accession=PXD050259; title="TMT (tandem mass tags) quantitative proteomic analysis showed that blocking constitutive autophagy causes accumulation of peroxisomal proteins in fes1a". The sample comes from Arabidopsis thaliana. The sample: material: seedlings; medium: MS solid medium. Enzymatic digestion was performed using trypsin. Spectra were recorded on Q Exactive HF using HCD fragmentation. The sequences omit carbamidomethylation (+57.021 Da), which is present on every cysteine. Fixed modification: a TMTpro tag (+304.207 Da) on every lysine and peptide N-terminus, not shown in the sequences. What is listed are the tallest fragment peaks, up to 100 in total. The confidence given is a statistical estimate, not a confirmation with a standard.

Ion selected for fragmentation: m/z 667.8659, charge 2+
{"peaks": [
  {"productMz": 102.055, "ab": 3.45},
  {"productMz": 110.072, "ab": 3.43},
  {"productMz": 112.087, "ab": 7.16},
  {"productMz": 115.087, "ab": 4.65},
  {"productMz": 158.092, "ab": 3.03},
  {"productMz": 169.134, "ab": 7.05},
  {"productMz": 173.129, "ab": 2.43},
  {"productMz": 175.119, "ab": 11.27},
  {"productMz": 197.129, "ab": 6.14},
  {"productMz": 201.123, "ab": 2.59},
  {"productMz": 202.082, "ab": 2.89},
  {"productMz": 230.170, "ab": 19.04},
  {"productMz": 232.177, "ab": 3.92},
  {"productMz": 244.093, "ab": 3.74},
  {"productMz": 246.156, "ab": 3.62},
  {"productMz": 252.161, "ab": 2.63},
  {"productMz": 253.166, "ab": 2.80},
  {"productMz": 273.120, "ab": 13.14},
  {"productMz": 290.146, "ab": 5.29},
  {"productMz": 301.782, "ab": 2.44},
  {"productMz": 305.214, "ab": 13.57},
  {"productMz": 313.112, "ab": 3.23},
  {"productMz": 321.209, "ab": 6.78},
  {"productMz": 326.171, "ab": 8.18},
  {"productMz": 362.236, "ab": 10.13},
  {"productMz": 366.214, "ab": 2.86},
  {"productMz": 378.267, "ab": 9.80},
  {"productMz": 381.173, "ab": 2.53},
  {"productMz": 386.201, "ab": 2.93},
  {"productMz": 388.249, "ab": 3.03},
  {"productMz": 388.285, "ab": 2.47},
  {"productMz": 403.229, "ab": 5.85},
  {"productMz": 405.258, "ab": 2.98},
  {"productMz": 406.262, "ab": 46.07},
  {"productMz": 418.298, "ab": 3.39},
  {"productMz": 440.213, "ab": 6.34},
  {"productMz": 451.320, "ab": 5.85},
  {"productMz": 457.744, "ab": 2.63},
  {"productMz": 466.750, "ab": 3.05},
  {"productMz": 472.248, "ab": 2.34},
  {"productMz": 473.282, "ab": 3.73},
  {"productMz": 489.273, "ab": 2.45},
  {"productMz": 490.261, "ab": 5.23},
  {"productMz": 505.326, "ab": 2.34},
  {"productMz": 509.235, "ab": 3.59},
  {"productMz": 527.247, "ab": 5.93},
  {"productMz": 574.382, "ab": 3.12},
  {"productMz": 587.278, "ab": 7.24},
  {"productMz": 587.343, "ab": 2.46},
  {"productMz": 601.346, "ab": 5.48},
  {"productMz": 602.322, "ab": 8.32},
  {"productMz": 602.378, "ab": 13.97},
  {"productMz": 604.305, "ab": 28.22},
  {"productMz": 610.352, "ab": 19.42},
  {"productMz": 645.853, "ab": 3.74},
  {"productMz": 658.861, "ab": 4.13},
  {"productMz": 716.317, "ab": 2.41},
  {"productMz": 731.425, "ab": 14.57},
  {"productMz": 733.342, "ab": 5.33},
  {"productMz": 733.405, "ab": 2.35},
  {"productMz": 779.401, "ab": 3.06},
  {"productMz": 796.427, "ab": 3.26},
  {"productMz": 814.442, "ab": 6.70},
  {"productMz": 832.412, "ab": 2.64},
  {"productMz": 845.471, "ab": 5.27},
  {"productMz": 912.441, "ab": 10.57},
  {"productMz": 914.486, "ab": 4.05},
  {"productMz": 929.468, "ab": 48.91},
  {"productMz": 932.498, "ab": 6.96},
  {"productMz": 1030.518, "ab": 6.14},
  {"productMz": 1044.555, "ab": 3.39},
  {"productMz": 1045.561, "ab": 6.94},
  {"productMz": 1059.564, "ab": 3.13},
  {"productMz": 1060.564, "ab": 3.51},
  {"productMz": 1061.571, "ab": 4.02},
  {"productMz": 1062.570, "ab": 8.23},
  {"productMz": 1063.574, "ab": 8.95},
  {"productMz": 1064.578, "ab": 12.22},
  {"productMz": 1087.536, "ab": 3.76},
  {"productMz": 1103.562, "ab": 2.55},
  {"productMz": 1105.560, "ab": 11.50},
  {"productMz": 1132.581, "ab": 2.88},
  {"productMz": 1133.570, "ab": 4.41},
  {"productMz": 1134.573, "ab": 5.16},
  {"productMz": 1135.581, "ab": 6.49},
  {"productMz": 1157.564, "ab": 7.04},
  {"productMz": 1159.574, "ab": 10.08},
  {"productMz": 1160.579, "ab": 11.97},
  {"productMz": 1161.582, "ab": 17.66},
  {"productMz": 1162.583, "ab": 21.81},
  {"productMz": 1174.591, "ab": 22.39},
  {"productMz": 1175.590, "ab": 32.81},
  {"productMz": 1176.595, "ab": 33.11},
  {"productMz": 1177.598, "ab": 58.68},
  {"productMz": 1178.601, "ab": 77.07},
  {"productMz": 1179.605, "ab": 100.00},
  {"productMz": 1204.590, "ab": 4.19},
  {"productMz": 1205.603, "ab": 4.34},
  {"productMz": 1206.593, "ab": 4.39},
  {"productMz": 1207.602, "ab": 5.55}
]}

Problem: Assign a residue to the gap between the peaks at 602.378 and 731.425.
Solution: The match is glutamate (E): gap 129.047, residue mass 129.043.

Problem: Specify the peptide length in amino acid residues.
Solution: Number of residues: 9.

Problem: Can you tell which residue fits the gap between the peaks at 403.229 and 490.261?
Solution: They sit 87.032 apart, and that matches serine (S) (residue mass 87.032).

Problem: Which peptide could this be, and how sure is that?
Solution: TPVENSLRD (almost certain)

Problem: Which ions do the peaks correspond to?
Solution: {"immonium E": 102.055, "immonium R-NH3": 112.087, "y2-NH3": 273.120, "y2": 290.146, "intact tag": 305.214, "int. PVE": 326.171, "a1": 378.267, "y3-NH3": 386.201, "y3": 403.229, "b1": 406.262, "int. PVEN": 440.213, "y4-H2O": 472.248, "y4": 490.261, "int. PVENS": 527.247, "a3": 574.382, "y5-NH3": 587.278, "b8++": 601.346, "b3": 602.378, "y5": 604.305, "p-H2O++": 658.861, "y6-NH3": 716.317, "b4": 731.425, "y6": 733.342, "y7": 832.412, "b5": 845.471, "y8-NH3": 912.441, "b6-H2O": 914.486, "y8": 929.468, "b6": 932.498}

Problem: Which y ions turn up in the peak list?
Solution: y2, y3, y4, y5, y6, y7 and y8.

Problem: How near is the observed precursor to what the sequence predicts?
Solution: Since the calculated m/z is 667.8654, the error works out to +0.8 ppm.